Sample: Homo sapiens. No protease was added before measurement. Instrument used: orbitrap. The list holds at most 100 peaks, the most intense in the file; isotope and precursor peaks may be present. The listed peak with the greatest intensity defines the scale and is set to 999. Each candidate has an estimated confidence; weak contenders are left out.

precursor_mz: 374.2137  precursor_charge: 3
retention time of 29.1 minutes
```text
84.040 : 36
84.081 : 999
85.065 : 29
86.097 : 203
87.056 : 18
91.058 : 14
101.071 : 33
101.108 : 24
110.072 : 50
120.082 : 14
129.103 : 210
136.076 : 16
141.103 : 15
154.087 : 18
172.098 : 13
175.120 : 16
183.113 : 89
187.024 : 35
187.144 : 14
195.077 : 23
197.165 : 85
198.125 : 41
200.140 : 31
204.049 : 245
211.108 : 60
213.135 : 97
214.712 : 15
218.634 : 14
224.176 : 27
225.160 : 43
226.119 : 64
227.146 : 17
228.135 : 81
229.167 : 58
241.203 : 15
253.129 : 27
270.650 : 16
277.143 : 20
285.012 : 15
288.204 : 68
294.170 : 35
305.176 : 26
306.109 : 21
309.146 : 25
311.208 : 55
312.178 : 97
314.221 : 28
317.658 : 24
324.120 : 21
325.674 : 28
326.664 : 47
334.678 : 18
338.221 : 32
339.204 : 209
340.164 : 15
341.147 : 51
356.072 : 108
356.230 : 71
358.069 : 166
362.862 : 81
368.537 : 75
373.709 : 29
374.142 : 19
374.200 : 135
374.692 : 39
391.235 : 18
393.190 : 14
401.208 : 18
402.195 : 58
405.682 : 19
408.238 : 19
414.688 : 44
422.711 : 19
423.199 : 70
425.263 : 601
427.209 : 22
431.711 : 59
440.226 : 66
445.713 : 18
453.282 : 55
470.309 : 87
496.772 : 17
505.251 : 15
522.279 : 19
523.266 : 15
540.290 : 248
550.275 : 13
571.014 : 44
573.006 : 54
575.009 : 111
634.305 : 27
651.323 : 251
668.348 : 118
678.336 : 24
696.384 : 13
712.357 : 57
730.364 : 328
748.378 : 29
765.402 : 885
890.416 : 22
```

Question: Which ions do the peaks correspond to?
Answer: 288.204 (y2 +RL); 425.263 (y3 +H); 213.135 (y3++); 540.290 (y4 +D); 270.650 (y4++); 668.348 (y5 +Q); 334.678 (y5++); 765.402 (y6 +P); 440.226 (y7++ +N); 496.772 (y8++ +L); 356.230 (b3 +KLN); 453.282 (b4 +P); 227.146 (b4++); 408.238 (y3-NH3); 522.279 (y4-H2O); 523.266 (y4-NH3); 651.323 (y5-NH3); 325.674 (y5-H2O++); 748.378 (y6-NH3); 431.711 (y7-NH3++); 224.176 (b2-H2O); 225.160 (b2-NH3); 338.221 (b3-H2O); 339.204 (b3-NH3); 218.634 (b4-NH3++); 101.108 (a1); 368.537 (prec-NH3+++); 198.125 (int. PQ-CO); 200.140 (int. LN-CO); 226.119 (int. PQ); 228.135 (int. LN); 294.170 (int. HR); 340.164 (int. NPQ); 341.147 (int. PQD); 634.305 (int. PQDHR); 84.081 (immonium K-NH3); 86.097 (immonium L/I); 87.056 (immonium N); 101.071 (immonium Q); 110.072 (immonium H)

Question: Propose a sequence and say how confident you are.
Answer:
#1 KLNPQDHRL | near certain, 99%